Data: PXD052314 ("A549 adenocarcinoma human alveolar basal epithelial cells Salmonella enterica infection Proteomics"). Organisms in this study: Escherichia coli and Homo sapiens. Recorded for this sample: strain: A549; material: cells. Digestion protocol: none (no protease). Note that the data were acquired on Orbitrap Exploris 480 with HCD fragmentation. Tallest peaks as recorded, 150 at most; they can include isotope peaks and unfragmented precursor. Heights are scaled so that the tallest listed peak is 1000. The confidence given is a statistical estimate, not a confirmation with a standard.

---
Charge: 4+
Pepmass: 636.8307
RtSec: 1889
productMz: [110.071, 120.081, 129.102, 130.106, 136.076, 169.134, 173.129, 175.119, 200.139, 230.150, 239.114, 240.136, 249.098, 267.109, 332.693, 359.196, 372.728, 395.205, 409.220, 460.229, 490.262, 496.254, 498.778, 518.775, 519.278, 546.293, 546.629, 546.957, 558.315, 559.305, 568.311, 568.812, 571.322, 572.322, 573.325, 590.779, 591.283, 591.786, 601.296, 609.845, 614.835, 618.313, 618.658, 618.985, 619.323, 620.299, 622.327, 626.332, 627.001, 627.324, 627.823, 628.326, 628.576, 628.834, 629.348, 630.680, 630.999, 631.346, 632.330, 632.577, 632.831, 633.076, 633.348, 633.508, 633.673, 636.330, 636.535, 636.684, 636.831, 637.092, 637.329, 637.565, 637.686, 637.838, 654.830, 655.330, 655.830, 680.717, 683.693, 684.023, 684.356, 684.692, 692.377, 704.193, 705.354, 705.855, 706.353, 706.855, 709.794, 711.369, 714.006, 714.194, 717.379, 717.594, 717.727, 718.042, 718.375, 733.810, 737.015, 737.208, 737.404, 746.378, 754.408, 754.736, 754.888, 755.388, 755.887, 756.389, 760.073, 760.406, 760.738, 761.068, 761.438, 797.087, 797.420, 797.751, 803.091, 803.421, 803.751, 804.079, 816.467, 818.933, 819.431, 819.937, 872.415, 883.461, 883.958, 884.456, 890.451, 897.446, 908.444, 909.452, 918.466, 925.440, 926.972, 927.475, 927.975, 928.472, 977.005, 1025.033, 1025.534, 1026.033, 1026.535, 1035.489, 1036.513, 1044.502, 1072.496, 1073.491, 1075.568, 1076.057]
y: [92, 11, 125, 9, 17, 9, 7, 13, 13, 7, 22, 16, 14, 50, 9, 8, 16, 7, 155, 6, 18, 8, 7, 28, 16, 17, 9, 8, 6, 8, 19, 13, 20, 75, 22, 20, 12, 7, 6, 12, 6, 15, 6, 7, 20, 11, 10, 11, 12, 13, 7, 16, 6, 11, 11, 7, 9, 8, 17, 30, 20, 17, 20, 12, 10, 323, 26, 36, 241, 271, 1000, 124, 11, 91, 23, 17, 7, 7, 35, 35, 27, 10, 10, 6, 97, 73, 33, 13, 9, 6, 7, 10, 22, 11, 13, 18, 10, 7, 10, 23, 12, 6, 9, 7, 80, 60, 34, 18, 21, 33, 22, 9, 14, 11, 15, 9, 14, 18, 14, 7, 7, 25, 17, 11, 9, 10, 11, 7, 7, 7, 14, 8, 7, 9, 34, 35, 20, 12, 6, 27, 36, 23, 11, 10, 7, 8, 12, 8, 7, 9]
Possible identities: {"HEKTPVSEKVTKCCTESLVNRR": "99%"}
Molecular formula: C105H182N34O35S2
Calculated mass: 2543.2948 Da
Protein match: Albumin (ALB, P02769)
Species: Bos taurus
Observed mass: 2543.294 Da
Assigned peaks: immonium H = 110.071, y1 = 175.119, internal KT = 230.150, a2 = 239.114, b2-H2O = 249.098, b2 = 267.109, internal EKT = 359.196, y6^2+ = 372.728, b3 = 395.205, b4 = 496.254, b9^2+ = 518.775, b9^2+ 13C = 519.278, y14^3+ = 546.293, y14^3+ 13C = 546.629, b10-H2O^2+ = 559.305, b10^2+ = 568.311, b10^2+ 13C = 568.812, y10^2+ = 590.779, y10^2+ 13C = 591.283, y10^2+ 13C2 = 591.786, y16^3+ = 618.313, precursor-H2O^4+ = 632.330, precursor-NH3^4+ = 632.577, precursor-NH3^4+ 13C = 632.831, precursor^4+ = 636.831, y11^2+ = 654.830, y11^2+ 13C = 655.330, y11^2+ 13C2 = 655.830, y18^3+ = 683.693, y18^3+ 13C = 684.023, y18^3+ 13C2 = 684.356, y18^3+ 13C3 = 684.692, b6 = 692.377, y12^2+ = 705.354, y12^2+ 13C = 705.855, y12^2+ 13C2 = 706.353, y12^2+ 13C3 = 706.855, y19^3+ = 717.379, y13-NH3^2+ = 746.378, y13^2+ = 754.888, y13^2+ 13C = 755.388, y13^2+ 13C2 = 755.887, y13^2+ 13C3 = 756.389, y20^3+ = 760.073, y20^3+ 13C = 760.406, y20^3+ 13C2 = 760.738, y20^3+ 13C3 = 761.068, y21^3+ = 803.091, y21^3+ 13C = 803.421, y21^3+ 13C2 = 803.751, y21^3+ 13C3 = 804.079, y14^2+ = 818.933, y14^2+ 13C = 819.431, y14^2+ 13C2 = 819.937, y15^2+ = 883.461, y15^2+ 13C = 883.958, y15^2+ 13C2 = 884.456, b8 = 908.444, b8 13C = 909.452, y16-NH3^2+ = 918.466, y16^2+ = 926.972, y16^2+ 13C = 927.475, y16^2+ 13C2 = 927.975, y16^2+ 13C3 = 928.472, y18^2+ = 1025.033, y18^2+ 13C = 1025.534, y18^2+ 13C2 = 1026.033, y18^2+ 13C3 = 1026.535, y19^2+ = 1075.568